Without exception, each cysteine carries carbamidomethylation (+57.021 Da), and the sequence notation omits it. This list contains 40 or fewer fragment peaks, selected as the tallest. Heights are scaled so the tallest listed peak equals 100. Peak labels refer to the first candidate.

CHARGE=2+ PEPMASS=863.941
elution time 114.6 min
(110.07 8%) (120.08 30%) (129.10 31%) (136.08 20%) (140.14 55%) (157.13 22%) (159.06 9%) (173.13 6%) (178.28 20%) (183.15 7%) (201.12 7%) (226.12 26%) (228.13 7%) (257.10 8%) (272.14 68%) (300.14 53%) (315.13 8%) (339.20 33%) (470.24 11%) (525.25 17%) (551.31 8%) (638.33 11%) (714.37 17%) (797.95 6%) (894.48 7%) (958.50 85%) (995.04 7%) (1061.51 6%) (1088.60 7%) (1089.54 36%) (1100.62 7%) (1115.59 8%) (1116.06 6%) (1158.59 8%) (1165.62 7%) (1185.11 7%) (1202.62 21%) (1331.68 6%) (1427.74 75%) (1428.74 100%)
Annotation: y8 at 958.50 | y9 at 1089.54 | y10 at 1202.62 | y12 at 1427.74 | y12^2 at 714.37 | b2 at 300.14 | b4 at 525.25 | b5 at 638.33 | a2 at 272.14 | PQ internal at 226.12 | PQL internal at 339.20 | PQLM internal at 470.24 | y12 iso1 at 1428.74
Sequence: [Delta:H(2)C(2)]-LCPQLMPMLEEALR 35%
Measured neutral mass: 1725.867 Da

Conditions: The specimen is from Homo sapiens. Conditions of this sample: strain: U2OS; material: cells; genotype: overexpression of TMEM55B-GFP; extract: GFP immunoprecipitation, gel bands. Digestion of the proteins employed trypsin. The measurements used Orbitrap Fusion Lumos as the mass spectrometer and HCD for fragmentation.